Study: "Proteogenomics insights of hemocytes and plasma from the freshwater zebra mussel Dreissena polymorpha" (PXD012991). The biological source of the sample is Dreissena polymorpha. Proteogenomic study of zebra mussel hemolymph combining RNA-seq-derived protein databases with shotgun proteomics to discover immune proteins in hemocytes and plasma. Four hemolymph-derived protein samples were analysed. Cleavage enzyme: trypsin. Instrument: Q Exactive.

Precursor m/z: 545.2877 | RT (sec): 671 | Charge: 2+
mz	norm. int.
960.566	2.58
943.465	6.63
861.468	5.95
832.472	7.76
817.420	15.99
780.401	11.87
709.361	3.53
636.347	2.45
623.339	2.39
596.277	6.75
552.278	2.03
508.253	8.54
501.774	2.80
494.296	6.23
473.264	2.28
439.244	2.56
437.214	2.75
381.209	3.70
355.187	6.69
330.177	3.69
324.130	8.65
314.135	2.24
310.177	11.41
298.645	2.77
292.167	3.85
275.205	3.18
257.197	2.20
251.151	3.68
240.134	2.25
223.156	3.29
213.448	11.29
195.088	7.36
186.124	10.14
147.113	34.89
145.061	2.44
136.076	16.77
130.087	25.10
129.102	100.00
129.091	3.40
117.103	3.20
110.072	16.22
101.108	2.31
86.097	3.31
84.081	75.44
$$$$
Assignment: SGKGHELAYK (prob. 99%)
Formula: C48H76N14O15 | Precursor mass error: -0.6 ppm | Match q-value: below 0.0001 | Protein: Propionyl-CoA carboxylase alpha chain, mitochondrial (DPMN_138067, A0A9D4JEA1) | Location: 347-356 | Organism: Dreissena polymorpha | Neutral mass: 1088.561 Da
Fragment assignments: 84.081 imm K-NH3, 86.097 imm L/I, 101.108 imm K, 110.072 imm H, 129.102 y1-H2O, 130.087 y1-NH3, 136.076 imm Y, 145.061 b2, 147.113 y1, 186.124 internal GK, 195.088 internal GH, 292.167 y2-H2O, 298.645 b6^2+, 310.177 y2, 324.130 internal GHE, 330.177 b4, 355.187 b7^2+, 381.209 y3, 437.214 internal GHEL, 473.264 y8^2+, 494.296 y4, 501.774 y9^2+, 596.277 b6, 623.339 y5, 709.361 b7, 780.401 b8, 817.420 y7, 943.465 b9